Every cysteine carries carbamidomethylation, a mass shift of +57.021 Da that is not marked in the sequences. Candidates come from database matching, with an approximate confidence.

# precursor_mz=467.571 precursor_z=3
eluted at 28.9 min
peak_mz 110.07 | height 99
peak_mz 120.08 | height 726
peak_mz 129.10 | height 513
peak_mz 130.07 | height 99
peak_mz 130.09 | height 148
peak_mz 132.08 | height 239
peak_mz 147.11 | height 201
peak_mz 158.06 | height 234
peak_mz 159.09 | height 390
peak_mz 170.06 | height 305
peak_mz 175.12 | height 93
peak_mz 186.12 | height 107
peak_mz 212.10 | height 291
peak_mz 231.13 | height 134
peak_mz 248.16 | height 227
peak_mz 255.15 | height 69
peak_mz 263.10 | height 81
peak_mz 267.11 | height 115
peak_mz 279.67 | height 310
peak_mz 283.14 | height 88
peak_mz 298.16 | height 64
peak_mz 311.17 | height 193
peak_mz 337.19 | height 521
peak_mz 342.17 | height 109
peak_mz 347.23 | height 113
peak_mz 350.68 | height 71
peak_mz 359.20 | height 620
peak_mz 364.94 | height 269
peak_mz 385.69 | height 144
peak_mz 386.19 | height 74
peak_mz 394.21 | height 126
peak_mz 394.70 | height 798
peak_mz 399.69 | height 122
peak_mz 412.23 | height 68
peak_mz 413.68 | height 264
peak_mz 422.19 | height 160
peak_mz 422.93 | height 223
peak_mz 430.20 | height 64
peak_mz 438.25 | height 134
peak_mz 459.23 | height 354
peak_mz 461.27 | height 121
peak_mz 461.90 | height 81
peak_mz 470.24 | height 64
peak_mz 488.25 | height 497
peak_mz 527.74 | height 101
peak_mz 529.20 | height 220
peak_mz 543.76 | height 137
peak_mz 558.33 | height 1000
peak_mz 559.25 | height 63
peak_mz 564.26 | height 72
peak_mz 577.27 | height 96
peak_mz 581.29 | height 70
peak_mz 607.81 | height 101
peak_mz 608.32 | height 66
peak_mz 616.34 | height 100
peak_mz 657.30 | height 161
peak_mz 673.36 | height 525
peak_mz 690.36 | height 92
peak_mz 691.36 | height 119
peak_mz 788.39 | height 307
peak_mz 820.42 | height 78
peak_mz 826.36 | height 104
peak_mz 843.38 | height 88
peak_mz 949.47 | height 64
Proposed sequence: WKHEFDPNVTK [0.99]
Molecular formula: C65H93N17O18
Organism: Homo sapiens
Observed mass: 1399.691 Da
Order not shown by the fragments: F5-D6
Fragment assignments:
peak_mz 110.07 | height 99 | assignment H immonium
peak_mz 120.08 | height 726 | assignment F immonium
peak_mz 129.10 | height 513 | assignment y1-H2O
peak_mz 130.07 | height 99 | assignment unassigned
peak_mz 130.09 | height 148 | assignment y1-NH3
peak_mz 132.08 | height 239 | assignment unassigned
peak_mz 147.11 | height 201 | assignment y1
peak_mz 158.06 | height 234 | assignment unassigned
peak_mz 159.09 | height 390 | assignment W immonium
peak_mz 170.06 | height 305 | assignment unassigned
peak_mz 175.12 | height 93 | assignment unassigned
peak_mz 186.12 | height 107 | assignment unassigned
peak_mz 212.10 | height 291 | assignment PN internal
peak_mz 231.13 | height 134 | assignment unassigned
peak_mz 248.16 | height 227 | assignment y2
peak_mz 255.15 | height 69 | assignment unassigned
peak_mz 263.10 | height 81 | assignment FD internal
peak_mz 267.11 | height 115 | assignment HE internal
peak_mz 279.67 | height 310 | assignment y5++
peak_mz 283.14 | height 88 | assignment unassigned
peak_mz 298.16 | height 64 | assignment b2-NH3
peak_mz 311.17 | height 193 | assignment PNV internal
peak_mz 337.19 | height 521 | assignment unassigned
peak_mz 342.17 | height 109 | assignment unassigned
peak_mz 347.23 | height 113 | assignment y3
peak_mz 350.68 | height 71 | assignment unassigned
peak_mz 359.20 | height 620 | assignment unassigned
peak_mz 364.94 | height 269 | assignment unassigned
peak_mz 385.69 | height 144 | assignment unassigned
peak_mz 386.19 | height 74 | assignment unassigned
peak_mz 394.21 | height 126 | assignment unassigned
peak_mz 394.70 | height 798 | assignment unassigned
peak_mz 399.69 | height 122 | assignment unassigned
peak_mz 412.23 | height 68 | assignment unassigned
peak_mz 413.68 | height 264 | assignment b6-NH3++
peak_mz 422.19 | height 160 | assignment b6++
peak_mz 422.93 | height 223 | assignment unassigned
peak_mz 430.20 | height 64 | assignment unassigned
peak_mz 438.25 | height 134 | assignment unassigned
peak_mz 459.23 | height 354 | assignment unassigned
peak_mz 461.27 | height 121 | assignment y4
peak_mz 461.90 | height 81 | assignment p-NH3+++
peak_mz 470.24 | height 64 | assignment unassigned
peak_mz 488.25 | height 497 | assignment unassigned
peak_mz 527.74 | height 101 | assignment b8++
peak_mz 529.20 | height 220 | assignment HEFD internal
peak_mz 543.76 | height 137 | assignment y9++
peak_mz 558.33 | height 1000 | assignment y5
peak_mz 559.25 | height 63 | assignment unassigned
peak_mz 564.26 | height 72 | assignment b4-NH3
peak_mz 577.27 | height 96 | assignment b9++
peak_mz 581.29 | height 70 | assignment b4
peak_mz 607.81 | height 101 | assignment y10++
peak_mz 608.32 | height 66 | assignment unassigned
peak_mz 616.34 | height 100 | assignment unassigned
peak_mz 657.30 | height 161 | assignment unassigned
peak_mz 673.36 | height 525 | assignment unassigned
peak_mz 690.36 | height 92 | assignment unassigned
peak_mz 691.36 | height 119 | assignment unassigned
peak_mz 788.39 | height 307 | assignment unassigned
peak_mz 820.42 | height 78 | assignment y7
peak_mz 826.36 | height 104 | assignment b6-NH3
peak_mz 843.38 | height 88 | assignment b6
peak_mz 949.47 | height 64 | assignment y8

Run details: Origin (species): Homo sapiens. The proteins had been digested by trypsin. Acquired with HCD fragmentation.